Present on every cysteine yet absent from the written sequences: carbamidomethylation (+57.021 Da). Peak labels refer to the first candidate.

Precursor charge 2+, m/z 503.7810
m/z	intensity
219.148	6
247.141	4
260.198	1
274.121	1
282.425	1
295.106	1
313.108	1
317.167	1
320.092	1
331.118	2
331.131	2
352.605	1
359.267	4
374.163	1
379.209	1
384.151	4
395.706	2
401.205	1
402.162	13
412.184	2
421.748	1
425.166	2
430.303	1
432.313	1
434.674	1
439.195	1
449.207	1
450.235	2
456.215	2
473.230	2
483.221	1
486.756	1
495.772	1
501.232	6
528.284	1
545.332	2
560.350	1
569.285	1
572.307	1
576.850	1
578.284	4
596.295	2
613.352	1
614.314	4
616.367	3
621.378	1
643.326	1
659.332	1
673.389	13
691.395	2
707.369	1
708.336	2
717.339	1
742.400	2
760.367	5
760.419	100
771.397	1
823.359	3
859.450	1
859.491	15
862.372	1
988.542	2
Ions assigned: 560.35 [y6], 760.42 [y8 +EA], 859.49 [y9 +V], 247.14 [b2 +FV], 742.40 [y8-H2O], 219.15 [a2]
Top candidate: FVEALTAAGK, 0.70
Neutral mass: 1005.547 Da

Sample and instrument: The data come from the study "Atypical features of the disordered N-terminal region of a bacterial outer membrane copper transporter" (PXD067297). Material from Caulobacter vibrioides NA1000 was analysed. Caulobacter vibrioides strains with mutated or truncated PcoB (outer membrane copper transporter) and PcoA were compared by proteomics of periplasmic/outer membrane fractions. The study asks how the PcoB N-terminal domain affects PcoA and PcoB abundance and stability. The digesting enzyme was trypsin. Source instrument: timsTOF Pro.